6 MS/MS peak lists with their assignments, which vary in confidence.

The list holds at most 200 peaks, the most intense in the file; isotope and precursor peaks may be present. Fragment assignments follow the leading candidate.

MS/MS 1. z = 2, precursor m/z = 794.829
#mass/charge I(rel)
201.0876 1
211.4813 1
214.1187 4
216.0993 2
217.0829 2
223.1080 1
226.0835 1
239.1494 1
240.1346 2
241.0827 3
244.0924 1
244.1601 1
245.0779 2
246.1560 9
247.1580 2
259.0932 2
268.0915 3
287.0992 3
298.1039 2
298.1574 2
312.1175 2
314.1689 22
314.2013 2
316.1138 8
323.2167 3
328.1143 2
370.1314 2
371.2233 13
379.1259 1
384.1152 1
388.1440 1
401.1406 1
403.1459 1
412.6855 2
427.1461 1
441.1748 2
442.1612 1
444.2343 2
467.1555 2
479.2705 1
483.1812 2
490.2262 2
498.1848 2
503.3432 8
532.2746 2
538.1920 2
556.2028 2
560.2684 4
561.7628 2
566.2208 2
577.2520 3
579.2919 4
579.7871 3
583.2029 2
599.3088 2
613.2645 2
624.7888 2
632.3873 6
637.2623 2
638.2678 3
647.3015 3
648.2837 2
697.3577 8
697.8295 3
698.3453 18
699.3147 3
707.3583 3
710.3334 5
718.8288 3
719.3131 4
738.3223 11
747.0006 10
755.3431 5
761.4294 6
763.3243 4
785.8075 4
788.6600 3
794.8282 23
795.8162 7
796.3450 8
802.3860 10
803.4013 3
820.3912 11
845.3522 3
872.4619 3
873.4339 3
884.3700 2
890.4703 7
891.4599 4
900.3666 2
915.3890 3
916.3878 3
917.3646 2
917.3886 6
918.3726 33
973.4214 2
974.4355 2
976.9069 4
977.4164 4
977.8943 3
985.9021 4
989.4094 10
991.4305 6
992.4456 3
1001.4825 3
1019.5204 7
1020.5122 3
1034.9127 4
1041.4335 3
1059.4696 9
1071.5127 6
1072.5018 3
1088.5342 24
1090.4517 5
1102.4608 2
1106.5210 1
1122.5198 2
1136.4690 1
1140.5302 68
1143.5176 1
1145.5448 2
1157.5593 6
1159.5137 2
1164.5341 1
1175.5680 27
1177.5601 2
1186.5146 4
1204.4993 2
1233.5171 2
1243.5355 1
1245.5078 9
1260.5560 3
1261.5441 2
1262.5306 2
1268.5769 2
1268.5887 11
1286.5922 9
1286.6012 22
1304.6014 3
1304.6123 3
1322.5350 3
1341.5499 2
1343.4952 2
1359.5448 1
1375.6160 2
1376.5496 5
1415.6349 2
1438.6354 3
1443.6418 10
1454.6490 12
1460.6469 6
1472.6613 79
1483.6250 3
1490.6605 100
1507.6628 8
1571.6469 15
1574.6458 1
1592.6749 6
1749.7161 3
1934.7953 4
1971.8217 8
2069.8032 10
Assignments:
m/z 314.2013: y2
m/z 371.2233: y3
m/z 503.3432: y4
m/z 632.3873: y5
m/z 761.4294: y6
m/z 890.4703: y7
m/z 1019.5204: y8
m/z 1186.5146: y9
m/z 316.1138: b3
m/z 403.1459: b4
m/z 872.4619: y7-H2O
m/z 1088.5342: y9-H3PO4
m/z 1175.5680: y10-H3PO4
m/z 1304.6123: y11-H3PO4
m/z 298.1039: b3-H2O
m/z 794.8282: parent²⁺
Best candidate: GEESS(ph)EEEEK(+4)GYK(+4)
Conf.: 90%

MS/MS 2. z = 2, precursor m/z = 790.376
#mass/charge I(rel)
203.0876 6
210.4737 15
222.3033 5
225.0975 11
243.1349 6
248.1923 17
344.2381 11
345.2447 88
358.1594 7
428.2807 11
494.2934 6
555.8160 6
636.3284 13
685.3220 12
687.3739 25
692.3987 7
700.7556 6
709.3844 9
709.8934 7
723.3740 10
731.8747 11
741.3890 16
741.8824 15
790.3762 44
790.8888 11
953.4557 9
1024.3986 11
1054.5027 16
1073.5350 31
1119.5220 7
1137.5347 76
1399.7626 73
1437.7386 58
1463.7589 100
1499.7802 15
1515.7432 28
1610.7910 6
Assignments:
m/z 248.1923: y2
m/z 345.2447: y3
m/z 953.4557: b8
m/z 1054.5027: b9
m/z 428.2807: y4-H3PO4
m/z 723.3740: y6-NH3
m/z 1137.5347: b10-H3PO4
m/z 741.3890: parent-H3PO4²⁺
m/z 790.3762: parent²⁺
Best candidate: R(+6)QEM(ox)ESGITT(ph)PPK(+4)
Conf.: 80%

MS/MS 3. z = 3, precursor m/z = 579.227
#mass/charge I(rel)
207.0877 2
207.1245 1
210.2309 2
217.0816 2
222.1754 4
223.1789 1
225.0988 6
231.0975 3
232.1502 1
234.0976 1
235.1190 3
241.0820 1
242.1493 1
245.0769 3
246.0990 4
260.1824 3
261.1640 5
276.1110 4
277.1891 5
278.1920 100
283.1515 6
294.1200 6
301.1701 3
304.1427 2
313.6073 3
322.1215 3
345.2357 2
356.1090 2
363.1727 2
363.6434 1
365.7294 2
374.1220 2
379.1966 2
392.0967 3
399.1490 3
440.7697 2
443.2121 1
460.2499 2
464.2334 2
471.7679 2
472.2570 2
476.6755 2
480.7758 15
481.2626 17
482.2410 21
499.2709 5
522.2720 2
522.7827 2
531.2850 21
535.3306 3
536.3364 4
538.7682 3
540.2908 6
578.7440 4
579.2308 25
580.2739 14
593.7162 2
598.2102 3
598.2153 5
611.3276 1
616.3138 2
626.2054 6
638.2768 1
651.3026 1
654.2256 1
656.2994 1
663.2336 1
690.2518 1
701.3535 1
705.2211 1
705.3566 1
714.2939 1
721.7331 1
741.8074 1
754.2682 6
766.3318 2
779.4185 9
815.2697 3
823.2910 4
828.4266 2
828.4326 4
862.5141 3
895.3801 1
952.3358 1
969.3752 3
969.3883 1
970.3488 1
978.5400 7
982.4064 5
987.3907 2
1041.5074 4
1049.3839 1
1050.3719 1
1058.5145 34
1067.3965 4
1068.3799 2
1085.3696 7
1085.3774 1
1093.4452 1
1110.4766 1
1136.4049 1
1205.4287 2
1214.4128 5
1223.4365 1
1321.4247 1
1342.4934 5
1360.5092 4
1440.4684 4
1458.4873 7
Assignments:
m/z 278.1920: y2
m/z 651.3026: y5
m/z 766.3318: y6
m/z 895.3801: y7
m/z 982.4064: y8
m/z 1110.4766: y9
m/z 225.0988: b2
m/z 392.0967: b3
m/z 245.0769: b4²⁺
m/z 626.2054: b5
m/z 313.6073: b5²⁺
m/z 754.2682: b6
m/z 970.3488: b8
m/z 1085.3696: b9
m/z 1214.4128: b10
m/z 1458.4873: b12
m/z 260.1824: y2-H2O
m/z 261.1640: y2-NH3
m/z 1093.4452: y9-NH3
m/z 207.0877: b2-H2O
m/z 294.1200: b3-H3PO4
m/z 656.2994: b6-H3PO4
m/z 823.2910: b7-H2O
m/z 952.3358: b8-H2O
m/z 476.6755: b8-H2O²⁺
m/z 987.3907: b9-H3PO4
m/z 663.2336: b11-H2O²⁺
m/z 1360.5092: b12-H3PO4
m/z 1440.4684: b12-H2O
m/z 598.2153: a5
m/z 579.2308: parent³⁺
m/z 207.1245: int. PH-CO
m/z 217.0816: int. SE
m/z 235.1190: int. PH
m/z 356.1090: int. EDE-H2O
m/z 374.1220: int. EDE
Best candidate: HSS(ph)PHQSEDEEDPR(+6)
Conf.: 95%

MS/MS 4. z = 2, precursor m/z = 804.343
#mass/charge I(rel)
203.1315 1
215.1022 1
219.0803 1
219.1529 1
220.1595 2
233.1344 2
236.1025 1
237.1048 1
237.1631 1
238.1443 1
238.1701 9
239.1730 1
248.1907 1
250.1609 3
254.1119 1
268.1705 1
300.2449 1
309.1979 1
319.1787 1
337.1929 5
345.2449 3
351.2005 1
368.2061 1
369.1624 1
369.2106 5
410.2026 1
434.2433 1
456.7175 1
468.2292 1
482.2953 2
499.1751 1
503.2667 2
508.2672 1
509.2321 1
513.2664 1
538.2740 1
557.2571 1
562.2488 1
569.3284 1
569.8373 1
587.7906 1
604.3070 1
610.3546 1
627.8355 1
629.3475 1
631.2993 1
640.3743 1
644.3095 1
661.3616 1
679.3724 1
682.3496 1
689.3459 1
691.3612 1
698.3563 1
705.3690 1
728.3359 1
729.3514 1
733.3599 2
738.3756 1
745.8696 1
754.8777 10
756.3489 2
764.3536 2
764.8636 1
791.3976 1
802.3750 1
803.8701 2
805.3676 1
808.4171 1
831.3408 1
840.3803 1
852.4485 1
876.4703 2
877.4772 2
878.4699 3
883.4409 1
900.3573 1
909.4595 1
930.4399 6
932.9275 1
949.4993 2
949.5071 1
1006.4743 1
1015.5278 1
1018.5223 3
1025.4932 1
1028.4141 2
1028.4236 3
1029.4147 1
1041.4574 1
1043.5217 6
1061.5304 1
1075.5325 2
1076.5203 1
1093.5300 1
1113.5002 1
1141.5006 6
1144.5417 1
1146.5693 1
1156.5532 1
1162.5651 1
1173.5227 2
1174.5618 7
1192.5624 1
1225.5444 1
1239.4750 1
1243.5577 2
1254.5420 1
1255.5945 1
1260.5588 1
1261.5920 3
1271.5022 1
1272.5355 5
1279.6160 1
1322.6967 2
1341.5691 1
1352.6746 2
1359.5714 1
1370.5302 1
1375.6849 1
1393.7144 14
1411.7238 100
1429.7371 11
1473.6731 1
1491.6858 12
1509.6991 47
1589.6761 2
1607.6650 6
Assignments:
m/z 238.1701: y2
m/z 369.2106: y3
m/z 482.2953: y4
m/z 610.3546: y5
m/z 1271.5022: y10
m/z 250.1609: b2
m/z 337.1929: b3
m/z 434.2433: b4
m/z 831.3408: b7
m/z 1239.4750: b10
m/z 220.1595: y2-H2O
m/z 351.2005: y3-H2O
m/z 679.3724: y6-H3PO4
m/z 808.4171: y7-H3PO4
m/z 909.4595: y8-H3PO4
m/z 1173.5227: y10-H3PO4
m/z 1260.5588: y11-H3PO4
m/z 233.1344: b2-NH3
m/z 319.1787: b3-H2O
m/z 503.2667: b5-H3PO4
m/z 733.3599: b7-H3PO4
m/z 900.3573: b8-H3PO4
m/z 1028.4141: b9-H3PO4
m/z 1141.5006: b10-H3PO4
m/z 1272.5355: b11-H3PO4
m/z 1359.5714: b12-H3PO4
m/z 309.1979: a3
m/z 239.1730: y2+i
m/z 1029.4147: b9-H3PO4+i
Best candidate: SR(+6)SPS(ph)TES(ph)QLMSK(+4)
Conf.: 85%
Close rivals: SR(+6)S(ph)PSTES(ph)QLMSK(+4) (prob. 5%); SR(+6)SPST(ph)ES(ph)QLMSK(+4) (prob. 5%)

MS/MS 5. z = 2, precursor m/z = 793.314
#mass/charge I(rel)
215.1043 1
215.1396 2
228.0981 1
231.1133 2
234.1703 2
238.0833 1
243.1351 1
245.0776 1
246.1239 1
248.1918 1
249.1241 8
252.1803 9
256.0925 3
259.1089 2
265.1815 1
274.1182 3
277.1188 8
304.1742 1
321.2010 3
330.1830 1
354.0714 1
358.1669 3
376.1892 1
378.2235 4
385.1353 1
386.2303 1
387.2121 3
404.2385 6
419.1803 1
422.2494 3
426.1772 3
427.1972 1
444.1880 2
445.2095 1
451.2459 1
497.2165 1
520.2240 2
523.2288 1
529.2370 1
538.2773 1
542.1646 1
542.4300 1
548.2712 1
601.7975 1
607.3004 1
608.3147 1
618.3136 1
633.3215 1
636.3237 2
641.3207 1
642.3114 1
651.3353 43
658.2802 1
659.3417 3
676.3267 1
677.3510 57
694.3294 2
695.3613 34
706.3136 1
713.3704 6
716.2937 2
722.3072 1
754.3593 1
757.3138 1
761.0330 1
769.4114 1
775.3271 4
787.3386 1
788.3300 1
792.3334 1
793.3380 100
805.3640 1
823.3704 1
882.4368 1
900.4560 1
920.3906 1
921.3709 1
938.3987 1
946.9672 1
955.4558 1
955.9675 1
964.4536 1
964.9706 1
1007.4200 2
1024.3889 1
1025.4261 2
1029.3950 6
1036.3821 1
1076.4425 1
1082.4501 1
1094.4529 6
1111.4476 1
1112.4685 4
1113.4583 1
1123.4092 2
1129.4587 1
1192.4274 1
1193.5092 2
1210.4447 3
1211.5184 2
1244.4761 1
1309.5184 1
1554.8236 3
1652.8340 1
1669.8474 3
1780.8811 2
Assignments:
m/z 265.1815: y2
m/z 451.2459: y4
m/z 538.2773: y5
m/z 1036.3821: y9
m/z 1123.4092: y10
m/z 1210.4447: y11
m/z 1309.5184: y12
m/z 277.1188: b2
m/z 376.1892: b3
m/z 607.3004: y6-H3PO4
m/z 694.3294: y7-H3PO4
m/z 823.3704: y8-H3PO4
m/z 938.3987: y9-H3PO4
m/z 1025.4261: y10-H3PO4
m/z 1112.4685: y11-H3PO4
m/z 259.1089: b2-H2O
m/z 445.2095: b4-H2O
m/z 249.1241: a2
Best candidate: EFVSSDESS(ph)SGENK(+4)
Conf.: 55%
Close rivals: EFVSSDES(ph)SSGENK(+4) (prob. 40%)

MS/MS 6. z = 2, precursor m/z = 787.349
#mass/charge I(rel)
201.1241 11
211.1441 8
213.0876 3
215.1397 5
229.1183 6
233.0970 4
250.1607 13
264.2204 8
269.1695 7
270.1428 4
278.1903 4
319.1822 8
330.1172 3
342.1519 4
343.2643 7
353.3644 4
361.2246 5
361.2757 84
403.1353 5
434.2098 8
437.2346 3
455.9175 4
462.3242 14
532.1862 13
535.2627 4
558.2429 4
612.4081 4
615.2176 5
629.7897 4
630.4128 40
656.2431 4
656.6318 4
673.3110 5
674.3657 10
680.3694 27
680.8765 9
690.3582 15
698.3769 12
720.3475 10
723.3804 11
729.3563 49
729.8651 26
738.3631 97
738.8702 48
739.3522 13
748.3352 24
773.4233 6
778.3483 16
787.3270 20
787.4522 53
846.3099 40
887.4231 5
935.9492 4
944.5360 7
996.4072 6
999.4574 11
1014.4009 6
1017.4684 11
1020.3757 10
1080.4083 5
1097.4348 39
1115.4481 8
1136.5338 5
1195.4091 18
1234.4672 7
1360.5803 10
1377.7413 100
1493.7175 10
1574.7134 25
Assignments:
m/z 264.2204: y2
m/z 361.2757: y3
m/z 462.3242: y4
m/z 630.4128: y6
m/z 250.1607: b2
m/z 532.1862: b4
m/z 343.2643: y3-H2O
m/z 612.4081: y6-H2O
m/z 944.5360: y10-H3PO4
m/z 319.1822: b3-H3PO4
m/z 434.2098: b4-H3PO4
m/z 535.2627: b5-H3PO4
m/z 615.2176: b5-H2O
m/z 846.3099: b8-H3PO4
m/z 1014.4009: b10-H3PO4
m/z 1115.4481: b11-H3PO4
m/z 1195.4091: b11-H2O
m/z 738.3631: parent-H3PO4²⁺
m/z 778.3483: parent-H2O²⁺
m/z 211.1441: int. PL
m/z 270.1428: int. PAT
m/z 738.8702: parent-H3PO4²⁺+i
Best candidate: R(+6)SS(ph)DTSGS(ph)PATPLK(+4)
Conf.: 80%
Close rivals: R(+6)S(ph)SDTSGS(ph)PATPLK(+4) (prob. 5%); R(+6)SS(ph)DTS(ph)GSPATPLK(+4) (prob. 5%)

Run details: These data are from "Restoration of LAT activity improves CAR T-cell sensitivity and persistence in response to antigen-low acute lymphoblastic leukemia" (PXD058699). The sample was sourced from Homo sapiens. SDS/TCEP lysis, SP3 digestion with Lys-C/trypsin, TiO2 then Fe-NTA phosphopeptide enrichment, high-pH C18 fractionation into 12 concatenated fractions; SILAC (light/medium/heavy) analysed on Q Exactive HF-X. The protein sample was treated with trypsin for digestion. Spectra from Q Exactive HF-X. Fragment peaks have been charge-reduced to 1+ wherever their charge could be determined.